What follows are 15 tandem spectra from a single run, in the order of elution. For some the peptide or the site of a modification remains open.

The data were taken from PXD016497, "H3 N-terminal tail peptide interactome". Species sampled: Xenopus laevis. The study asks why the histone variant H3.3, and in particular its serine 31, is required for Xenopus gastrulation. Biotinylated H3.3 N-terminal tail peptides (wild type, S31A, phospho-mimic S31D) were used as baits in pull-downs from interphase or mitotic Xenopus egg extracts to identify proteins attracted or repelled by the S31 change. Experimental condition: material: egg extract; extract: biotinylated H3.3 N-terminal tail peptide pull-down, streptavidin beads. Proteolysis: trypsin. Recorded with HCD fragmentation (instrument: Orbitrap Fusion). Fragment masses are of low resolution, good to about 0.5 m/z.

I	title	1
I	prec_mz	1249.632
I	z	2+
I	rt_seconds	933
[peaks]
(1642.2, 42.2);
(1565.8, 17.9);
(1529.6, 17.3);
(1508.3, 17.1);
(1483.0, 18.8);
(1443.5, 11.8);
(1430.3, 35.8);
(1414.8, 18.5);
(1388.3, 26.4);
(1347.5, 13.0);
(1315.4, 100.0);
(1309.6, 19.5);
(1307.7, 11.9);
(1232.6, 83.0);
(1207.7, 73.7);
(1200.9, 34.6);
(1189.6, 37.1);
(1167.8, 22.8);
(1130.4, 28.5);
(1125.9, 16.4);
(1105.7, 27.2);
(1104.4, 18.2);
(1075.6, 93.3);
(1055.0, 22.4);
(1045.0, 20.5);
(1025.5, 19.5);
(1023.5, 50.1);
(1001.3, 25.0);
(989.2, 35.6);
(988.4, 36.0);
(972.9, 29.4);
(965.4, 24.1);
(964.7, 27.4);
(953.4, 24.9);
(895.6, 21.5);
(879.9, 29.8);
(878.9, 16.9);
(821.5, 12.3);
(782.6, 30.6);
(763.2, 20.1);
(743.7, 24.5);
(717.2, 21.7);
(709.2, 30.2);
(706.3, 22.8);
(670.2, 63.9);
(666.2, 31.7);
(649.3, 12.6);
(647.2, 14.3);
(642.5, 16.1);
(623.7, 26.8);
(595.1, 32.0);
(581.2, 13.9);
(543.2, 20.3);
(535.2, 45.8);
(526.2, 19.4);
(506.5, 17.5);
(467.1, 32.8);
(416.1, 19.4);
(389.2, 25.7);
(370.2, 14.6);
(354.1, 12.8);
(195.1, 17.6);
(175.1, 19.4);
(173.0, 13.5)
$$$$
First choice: no peptide assigned

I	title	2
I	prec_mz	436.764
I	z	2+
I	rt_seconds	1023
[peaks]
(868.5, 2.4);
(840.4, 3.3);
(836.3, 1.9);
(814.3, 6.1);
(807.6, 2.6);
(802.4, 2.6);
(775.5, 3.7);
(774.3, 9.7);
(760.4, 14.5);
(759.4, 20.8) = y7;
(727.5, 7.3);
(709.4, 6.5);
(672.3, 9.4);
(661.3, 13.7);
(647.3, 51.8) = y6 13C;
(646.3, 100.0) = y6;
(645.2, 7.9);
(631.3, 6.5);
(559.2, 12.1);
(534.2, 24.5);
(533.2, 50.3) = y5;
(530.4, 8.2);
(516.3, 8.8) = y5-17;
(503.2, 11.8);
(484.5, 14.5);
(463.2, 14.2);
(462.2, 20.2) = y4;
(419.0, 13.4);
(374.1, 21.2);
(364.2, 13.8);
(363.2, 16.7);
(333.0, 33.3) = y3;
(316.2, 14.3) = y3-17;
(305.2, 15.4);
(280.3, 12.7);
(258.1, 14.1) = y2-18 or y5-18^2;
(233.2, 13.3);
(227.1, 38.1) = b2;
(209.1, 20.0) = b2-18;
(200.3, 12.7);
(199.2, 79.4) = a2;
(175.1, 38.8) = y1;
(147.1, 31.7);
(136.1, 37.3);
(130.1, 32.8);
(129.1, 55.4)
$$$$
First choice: ILIAEGTR
How sure: high
Could also be: none in contention
PTMs: none
Monoisotopic mass: 871.5127 Da
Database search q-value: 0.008

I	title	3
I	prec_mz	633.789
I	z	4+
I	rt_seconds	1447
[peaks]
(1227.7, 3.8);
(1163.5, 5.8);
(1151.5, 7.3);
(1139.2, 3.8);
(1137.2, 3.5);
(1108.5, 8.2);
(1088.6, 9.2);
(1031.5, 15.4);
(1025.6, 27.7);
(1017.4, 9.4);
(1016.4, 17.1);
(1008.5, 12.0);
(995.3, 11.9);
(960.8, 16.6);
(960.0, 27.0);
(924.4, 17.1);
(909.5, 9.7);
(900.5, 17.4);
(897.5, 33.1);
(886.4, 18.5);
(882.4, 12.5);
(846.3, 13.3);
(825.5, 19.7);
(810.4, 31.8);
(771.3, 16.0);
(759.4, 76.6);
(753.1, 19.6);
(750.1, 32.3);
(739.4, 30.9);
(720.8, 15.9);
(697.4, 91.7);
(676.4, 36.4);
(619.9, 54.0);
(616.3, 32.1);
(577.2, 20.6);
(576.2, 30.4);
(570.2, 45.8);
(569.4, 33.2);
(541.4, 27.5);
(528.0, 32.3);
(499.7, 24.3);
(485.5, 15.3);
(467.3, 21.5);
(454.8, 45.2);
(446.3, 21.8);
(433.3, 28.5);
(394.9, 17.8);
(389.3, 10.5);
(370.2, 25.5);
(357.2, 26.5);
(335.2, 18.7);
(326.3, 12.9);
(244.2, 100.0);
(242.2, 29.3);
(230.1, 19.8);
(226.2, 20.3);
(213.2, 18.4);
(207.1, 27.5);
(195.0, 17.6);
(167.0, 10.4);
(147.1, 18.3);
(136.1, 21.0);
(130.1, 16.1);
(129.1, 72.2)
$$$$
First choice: unknown

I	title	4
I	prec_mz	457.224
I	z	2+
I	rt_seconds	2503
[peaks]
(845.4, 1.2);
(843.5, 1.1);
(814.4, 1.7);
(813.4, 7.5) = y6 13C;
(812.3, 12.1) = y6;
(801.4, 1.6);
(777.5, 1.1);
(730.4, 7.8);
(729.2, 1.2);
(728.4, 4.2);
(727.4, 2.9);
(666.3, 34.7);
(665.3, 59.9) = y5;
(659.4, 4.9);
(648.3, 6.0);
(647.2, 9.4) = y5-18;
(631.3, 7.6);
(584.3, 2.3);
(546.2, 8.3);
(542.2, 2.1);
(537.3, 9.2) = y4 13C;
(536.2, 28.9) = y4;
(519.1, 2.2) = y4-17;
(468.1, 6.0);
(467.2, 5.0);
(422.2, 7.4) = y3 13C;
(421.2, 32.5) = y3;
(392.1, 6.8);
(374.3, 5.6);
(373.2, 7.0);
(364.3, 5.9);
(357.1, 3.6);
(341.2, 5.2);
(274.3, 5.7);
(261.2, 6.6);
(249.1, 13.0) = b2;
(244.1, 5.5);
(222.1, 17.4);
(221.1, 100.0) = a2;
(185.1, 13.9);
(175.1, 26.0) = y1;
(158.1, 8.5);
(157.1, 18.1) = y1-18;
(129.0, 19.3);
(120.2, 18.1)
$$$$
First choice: TFEDFVR
How sure: very high
Could also be: none in contention
PTMs: none
Monoisotopic mass: 912.4341 Da
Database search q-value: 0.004

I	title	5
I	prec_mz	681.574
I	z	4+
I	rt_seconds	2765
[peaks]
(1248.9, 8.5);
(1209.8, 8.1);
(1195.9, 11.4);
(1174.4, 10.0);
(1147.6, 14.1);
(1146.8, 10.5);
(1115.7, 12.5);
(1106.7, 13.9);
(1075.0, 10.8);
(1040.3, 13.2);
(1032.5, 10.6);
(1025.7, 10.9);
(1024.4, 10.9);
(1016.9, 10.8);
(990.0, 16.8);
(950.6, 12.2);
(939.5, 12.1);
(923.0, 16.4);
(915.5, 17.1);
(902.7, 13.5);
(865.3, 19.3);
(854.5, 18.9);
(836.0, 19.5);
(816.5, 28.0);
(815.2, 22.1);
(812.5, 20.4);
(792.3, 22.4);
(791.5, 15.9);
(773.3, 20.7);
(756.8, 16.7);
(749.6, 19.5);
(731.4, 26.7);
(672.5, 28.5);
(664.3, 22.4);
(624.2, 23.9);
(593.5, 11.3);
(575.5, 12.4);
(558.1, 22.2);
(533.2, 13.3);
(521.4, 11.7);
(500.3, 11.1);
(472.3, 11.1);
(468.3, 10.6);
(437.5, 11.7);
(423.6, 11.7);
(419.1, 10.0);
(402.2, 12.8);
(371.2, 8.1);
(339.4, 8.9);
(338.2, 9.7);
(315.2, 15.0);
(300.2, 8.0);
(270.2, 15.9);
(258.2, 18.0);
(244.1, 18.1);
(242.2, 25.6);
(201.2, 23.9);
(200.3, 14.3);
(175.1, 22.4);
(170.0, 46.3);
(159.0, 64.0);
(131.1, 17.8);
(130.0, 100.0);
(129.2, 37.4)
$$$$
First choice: not identified

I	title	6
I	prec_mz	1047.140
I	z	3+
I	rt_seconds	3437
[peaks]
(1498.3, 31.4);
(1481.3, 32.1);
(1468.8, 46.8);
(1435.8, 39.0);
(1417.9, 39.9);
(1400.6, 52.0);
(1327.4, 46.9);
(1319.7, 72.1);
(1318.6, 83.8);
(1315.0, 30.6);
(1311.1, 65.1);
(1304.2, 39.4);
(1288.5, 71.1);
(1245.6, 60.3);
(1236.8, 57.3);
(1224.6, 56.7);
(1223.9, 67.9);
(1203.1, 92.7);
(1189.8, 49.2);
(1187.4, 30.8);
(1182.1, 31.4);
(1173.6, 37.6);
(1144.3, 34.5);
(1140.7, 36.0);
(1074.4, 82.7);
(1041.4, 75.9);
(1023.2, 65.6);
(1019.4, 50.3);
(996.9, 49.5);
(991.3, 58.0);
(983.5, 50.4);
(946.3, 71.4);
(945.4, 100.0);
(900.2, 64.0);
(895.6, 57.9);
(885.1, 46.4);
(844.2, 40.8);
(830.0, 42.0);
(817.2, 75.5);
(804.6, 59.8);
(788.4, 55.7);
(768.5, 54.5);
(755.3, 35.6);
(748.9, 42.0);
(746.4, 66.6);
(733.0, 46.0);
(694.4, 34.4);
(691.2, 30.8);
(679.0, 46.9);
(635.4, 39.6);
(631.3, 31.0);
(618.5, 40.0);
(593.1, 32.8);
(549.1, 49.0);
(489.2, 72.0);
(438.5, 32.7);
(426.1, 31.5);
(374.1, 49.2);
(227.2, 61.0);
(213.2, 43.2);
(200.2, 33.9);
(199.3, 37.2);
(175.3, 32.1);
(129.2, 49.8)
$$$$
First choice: no reliable match

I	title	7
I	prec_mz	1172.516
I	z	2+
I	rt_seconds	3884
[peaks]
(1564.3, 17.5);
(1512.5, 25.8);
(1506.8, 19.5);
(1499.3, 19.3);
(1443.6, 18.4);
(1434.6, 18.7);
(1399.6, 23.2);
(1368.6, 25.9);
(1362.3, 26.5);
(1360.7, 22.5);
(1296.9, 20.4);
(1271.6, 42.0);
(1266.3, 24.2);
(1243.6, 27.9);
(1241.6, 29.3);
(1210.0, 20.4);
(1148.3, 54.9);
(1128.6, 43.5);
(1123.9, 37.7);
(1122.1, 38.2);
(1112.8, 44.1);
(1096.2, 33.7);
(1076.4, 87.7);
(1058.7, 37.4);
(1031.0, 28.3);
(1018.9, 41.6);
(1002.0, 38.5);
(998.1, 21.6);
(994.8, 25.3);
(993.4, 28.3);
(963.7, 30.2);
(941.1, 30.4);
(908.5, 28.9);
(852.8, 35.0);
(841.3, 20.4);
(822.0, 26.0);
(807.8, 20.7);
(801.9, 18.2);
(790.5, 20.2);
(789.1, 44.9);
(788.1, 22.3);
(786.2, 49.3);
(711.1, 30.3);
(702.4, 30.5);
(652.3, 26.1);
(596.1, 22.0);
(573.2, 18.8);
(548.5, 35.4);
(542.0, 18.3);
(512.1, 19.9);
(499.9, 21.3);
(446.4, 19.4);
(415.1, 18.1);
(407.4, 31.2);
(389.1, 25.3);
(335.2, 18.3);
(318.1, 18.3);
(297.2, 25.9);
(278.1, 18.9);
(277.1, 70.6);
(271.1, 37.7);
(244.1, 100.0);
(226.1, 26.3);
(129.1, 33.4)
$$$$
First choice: none found

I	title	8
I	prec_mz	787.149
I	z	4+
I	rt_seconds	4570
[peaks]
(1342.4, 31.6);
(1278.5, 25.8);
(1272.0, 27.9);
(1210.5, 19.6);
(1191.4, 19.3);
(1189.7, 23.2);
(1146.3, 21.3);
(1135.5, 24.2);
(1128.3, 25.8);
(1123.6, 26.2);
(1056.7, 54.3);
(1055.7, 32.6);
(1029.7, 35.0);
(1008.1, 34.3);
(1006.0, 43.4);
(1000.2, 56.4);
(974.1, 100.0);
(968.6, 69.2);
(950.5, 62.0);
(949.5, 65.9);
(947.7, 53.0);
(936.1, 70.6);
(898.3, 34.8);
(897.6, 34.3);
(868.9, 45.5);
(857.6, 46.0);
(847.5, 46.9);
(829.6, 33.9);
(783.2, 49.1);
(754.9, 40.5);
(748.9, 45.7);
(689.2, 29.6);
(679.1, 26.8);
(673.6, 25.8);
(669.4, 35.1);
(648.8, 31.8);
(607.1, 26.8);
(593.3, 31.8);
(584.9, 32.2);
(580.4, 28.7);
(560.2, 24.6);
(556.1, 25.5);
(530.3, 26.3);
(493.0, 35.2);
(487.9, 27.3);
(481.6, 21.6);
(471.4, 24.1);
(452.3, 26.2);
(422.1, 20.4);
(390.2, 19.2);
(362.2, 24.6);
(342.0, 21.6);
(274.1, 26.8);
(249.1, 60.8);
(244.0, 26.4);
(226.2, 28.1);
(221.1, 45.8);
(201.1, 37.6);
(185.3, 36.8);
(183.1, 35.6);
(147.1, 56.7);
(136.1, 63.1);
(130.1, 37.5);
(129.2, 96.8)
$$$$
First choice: none found

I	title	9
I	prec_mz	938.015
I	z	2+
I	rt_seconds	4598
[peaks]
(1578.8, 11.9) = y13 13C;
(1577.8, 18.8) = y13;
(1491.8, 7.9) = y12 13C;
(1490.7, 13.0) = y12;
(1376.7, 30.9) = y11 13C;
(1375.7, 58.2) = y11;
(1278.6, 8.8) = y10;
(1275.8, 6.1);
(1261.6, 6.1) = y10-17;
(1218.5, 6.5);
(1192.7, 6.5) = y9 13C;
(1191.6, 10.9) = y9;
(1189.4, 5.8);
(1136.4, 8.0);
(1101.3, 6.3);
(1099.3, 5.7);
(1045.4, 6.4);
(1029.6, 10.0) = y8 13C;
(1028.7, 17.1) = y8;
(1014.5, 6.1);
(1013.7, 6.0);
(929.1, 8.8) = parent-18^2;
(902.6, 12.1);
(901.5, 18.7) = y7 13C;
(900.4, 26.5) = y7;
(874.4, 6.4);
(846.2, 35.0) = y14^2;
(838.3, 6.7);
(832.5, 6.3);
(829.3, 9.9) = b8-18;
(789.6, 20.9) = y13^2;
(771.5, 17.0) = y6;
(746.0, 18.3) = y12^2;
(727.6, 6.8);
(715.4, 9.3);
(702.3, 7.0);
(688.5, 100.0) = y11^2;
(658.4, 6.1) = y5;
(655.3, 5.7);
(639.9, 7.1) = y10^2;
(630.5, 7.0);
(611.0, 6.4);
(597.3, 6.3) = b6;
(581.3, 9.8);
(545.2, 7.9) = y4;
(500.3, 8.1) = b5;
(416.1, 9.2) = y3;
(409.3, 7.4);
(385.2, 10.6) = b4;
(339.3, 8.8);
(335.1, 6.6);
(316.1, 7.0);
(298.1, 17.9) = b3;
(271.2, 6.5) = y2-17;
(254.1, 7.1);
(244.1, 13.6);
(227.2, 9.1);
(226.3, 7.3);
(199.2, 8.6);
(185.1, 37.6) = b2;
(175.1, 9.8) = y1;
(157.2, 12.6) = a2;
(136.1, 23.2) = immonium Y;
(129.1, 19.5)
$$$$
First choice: ALLSDPSYKELIEQLR
How sure: very high
Could also be: none in contention
PTMs: none
Monoisotopic mass: 1874.0149 Da
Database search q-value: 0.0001

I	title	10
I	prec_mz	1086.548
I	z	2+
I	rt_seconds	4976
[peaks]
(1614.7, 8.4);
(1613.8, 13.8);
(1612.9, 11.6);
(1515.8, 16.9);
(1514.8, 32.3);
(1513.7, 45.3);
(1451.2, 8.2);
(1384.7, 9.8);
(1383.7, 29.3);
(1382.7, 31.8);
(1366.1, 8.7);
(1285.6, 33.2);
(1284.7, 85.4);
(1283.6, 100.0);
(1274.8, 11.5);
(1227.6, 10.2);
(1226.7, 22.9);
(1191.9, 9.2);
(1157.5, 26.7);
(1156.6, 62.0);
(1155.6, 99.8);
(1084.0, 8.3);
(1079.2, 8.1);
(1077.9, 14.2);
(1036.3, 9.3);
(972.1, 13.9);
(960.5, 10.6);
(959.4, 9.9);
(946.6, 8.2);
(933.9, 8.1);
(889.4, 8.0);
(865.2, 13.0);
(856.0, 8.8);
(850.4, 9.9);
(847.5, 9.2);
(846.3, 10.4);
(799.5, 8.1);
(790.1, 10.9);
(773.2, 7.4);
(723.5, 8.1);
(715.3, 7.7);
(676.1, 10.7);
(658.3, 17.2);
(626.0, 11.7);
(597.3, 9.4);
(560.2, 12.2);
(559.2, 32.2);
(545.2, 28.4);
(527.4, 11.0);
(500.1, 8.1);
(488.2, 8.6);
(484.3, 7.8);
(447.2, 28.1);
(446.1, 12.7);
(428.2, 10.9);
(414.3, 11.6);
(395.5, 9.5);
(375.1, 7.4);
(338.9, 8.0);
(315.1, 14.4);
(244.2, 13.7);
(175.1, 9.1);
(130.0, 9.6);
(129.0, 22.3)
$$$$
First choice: no peptide assigned

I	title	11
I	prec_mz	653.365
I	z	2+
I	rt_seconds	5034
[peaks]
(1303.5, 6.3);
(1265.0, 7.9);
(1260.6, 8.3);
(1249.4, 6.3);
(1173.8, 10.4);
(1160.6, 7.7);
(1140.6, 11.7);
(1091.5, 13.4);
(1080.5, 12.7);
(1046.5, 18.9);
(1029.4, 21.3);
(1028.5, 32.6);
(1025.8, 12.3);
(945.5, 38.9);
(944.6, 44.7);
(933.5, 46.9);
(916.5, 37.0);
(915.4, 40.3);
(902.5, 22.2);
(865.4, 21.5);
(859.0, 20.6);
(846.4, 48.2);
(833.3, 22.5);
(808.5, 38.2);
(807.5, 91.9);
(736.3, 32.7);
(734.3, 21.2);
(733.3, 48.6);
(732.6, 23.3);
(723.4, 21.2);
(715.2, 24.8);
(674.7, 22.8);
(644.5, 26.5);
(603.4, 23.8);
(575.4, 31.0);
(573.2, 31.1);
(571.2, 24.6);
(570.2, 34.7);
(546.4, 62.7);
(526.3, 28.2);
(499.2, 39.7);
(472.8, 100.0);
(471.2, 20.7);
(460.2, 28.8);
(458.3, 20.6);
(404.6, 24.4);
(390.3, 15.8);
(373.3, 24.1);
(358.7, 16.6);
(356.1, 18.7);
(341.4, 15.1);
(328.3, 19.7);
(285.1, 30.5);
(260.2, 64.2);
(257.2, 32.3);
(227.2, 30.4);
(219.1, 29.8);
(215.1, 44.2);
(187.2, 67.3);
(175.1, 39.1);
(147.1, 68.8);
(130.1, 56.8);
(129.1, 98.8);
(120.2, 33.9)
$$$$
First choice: unidentified

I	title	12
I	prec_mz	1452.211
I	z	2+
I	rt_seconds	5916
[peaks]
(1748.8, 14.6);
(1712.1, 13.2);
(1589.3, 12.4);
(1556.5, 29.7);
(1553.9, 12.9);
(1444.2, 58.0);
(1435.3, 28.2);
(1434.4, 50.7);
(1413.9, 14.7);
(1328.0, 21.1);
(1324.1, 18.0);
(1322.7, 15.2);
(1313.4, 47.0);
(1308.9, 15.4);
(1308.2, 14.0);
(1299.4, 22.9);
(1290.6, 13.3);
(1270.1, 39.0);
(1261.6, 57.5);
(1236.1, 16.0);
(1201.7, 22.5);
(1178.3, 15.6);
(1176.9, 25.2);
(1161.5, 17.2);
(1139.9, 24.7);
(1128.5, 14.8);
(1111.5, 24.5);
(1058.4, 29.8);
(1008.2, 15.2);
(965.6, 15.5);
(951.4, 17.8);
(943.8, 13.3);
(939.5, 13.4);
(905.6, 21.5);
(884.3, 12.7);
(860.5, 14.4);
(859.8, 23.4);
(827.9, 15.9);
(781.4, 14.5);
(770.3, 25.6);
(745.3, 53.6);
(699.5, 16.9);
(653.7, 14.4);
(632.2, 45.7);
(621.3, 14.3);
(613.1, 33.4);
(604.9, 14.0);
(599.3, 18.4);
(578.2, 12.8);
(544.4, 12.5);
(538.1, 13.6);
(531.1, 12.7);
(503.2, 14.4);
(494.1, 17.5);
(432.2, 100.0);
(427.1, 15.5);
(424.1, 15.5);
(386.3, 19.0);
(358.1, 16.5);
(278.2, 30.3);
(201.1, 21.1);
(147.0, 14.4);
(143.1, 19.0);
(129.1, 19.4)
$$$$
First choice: not identified

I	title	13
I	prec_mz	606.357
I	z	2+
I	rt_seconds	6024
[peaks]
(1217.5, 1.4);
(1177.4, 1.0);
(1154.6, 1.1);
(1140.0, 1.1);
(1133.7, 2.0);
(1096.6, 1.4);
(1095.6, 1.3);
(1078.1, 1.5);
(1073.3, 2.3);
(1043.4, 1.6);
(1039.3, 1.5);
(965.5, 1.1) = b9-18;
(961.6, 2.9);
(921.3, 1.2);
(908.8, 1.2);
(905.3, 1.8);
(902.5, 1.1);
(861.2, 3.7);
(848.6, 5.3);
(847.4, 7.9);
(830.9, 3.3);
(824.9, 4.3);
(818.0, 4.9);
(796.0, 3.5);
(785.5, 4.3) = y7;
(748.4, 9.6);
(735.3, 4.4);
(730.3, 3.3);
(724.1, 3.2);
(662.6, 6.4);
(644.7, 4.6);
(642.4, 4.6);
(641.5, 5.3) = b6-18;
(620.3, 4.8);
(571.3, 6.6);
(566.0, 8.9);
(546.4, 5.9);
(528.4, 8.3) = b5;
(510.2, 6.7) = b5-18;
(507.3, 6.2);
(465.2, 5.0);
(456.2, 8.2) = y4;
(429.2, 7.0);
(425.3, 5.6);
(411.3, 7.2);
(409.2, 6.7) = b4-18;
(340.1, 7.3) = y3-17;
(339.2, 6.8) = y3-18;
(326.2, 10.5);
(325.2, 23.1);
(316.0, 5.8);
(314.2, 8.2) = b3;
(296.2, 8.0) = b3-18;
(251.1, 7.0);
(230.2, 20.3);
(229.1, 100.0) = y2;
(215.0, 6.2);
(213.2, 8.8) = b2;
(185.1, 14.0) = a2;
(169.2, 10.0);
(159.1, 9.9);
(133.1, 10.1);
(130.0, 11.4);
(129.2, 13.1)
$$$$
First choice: VLTITMPVQPI
How sure: high
Could also be: none in contention
PTMs: none
Monoisotopic mass: 1210.6995 Da
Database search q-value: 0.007

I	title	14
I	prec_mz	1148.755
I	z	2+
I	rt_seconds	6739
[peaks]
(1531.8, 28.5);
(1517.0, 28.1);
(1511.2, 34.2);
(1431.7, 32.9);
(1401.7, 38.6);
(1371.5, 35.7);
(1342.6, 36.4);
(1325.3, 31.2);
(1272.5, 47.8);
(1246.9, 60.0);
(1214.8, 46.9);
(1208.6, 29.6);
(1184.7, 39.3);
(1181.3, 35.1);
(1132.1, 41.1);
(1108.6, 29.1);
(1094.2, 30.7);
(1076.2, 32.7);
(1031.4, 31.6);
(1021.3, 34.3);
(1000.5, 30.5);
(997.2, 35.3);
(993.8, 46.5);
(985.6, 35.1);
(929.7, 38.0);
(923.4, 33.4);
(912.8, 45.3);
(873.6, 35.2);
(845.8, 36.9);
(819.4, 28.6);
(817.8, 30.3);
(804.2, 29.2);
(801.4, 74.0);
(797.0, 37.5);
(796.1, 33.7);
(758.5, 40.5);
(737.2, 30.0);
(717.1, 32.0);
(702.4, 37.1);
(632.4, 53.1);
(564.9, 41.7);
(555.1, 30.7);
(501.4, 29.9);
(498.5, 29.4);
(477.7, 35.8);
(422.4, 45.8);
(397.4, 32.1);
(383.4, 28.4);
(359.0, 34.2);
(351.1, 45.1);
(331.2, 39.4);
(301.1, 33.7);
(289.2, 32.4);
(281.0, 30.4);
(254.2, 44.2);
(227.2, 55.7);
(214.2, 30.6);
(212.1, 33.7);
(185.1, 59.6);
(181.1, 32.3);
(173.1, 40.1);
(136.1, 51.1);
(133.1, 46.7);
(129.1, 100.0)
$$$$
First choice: no reliable match

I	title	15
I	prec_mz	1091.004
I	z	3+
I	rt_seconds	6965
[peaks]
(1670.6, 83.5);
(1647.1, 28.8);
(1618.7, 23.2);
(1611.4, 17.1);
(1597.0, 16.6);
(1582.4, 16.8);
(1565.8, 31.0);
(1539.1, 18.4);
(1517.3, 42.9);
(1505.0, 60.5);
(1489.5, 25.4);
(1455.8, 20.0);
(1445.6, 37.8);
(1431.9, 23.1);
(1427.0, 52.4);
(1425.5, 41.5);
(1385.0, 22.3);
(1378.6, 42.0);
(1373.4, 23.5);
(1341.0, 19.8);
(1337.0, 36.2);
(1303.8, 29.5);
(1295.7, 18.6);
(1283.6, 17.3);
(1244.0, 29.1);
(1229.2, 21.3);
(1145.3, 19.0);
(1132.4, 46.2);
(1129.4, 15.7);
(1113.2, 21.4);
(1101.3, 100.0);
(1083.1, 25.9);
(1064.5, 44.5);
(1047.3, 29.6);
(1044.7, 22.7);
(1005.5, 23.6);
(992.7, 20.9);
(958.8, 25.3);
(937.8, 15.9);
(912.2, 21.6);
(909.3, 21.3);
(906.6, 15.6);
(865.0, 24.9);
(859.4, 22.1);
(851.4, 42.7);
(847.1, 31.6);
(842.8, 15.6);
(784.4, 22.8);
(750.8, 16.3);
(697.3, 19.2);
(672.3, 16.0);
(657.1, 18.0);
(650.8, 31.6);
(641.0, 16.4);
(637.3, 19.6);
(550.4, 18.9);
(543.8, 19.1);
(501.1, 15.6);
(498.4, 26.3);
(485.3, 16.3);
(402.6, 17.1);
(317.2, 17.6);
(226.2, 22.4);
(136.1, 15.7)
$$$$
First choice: unassigned